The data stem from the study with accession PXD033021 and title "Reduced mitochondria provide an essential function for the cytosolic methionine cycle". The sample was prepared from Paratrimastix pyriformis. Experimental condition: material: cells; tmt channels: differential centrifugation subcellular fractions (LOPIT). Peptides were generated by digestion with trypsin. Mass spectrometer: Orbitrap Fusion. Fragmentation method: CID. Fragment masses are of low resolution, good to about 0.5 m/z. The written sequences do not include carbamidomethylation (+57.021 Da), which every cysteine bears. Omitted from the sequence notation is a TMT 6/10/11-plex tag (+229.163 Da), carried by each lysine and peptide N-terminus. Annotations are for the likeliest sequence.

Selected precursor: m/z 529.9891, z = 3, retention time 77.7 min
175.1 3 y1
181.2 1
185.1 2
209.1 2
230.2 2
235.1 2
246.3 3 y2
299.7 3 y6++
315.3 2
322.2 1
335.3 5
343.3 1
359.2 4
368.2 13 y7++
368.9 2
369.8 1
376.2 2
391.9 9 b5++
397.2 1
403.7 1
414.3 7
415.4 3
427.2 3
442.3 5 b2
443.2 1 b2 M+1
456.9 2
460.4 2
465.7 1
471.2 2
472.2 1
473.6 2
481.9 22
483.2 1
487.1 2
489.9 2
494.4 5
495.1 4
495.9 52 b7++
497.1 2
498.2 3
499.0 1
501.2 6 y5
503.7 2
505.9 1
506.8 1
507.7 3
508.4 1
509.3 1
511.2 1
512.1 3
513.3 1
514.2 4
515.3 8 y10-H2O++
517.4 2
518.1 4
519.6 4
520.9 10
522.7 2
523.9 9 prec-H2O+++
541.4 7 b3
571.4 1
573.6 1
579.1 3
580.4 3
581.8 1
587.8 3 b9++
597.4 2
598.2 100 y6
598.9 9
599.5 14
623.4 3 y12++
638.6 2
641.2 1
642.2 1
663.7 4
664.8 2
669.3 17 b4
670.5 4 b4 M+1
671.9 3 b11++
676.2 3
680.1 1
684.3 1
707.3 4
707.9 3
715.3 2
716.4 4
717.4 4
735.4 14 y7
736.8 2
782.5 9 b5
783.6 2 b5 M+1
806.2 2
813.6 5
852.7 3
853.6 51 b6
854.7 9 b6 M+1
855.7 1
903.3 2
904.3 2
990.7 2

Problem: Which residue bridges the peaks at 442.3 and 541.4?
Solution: Delta = 99.1; match: valine (V) (residue mass 99.1).

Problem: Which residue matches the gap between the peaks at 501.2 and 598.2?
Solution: Gap 97.0: proline (P), residue mass 97.1.

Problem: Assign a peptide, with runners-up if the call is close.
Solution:
#1 LVVQLAHPSPAAR [99%]

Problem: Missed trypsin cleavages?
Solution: Missed sites: 0.

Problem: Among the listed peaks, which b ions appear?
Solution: b2, b3, b4, b5, b6, b7, b9 and b11.

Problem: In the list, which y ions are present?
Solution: y1, y2, y5, y6, y7 and y12.

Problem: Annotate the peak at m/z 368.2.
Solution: m/z 368.2 is identified as y7++, representing the last 7 residues (HPSPAAR), charge 2+.